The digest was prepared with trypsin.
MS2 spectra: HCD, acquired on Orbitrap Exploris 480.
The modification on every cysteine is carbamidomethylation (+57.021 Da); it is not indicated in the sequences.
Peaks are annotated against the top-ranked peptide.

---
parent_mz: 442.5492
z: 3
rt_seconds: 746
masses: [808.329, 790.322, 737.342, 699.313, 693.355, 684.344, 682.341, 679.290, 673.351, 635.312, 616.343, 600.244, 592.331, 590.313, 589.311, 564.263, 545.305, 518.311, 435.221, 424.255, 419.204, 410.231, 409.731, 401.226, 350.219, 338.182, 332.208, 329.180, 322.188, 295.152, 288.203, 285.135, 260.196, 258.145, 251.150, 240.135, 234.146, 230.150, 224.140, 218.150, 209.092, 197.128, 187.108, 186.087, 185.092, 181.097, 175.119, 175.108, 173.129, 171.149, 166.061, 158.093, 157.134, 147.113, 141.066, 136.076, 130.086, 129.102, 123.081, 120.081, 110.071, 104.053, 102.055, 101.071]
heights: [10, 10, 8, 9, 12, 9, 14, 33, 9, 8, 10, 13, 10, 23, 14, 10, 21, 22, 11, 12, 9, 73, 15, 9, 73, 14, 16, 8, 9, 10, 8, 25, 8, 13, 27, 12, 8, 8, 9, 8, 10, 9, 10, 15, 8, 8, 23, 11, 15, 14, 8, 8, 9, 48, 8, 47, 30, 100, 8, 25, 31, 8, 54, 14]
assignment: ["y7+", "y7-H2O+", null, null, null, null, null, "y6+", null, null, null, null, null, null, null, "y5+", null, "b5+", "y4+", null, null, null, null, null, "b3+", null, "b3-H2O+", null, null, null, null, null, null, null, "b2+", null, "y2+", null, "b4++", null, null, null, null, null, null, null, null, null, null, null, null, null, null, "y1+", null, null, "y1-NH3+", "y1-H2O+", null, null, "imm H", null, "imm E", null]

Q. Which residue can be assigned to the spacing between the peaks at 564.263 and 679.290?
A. The distance between the peaks is 115.027, which fits the residue mass of aspartate (D), 115.027.

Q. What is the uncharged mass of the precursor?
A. That works out to 1324.626 Da: (m/z − 1.00728) × 3.

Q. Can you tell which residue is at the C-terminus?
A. Lysine, symbol K.

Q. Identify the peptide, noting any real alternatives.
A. HLVPAEDENSSK (confident, 99%)

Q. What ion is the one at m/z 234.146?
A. The signal at m/z 234.146 is annotated y2+: the last 2 residues (SK), charge 1+.

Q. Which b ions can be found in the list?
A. b2, b3, b4 and b5.

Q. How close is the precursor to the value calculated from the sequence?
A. Since the calculated m/z is 442.5492, the error works out to -0.1 ppm.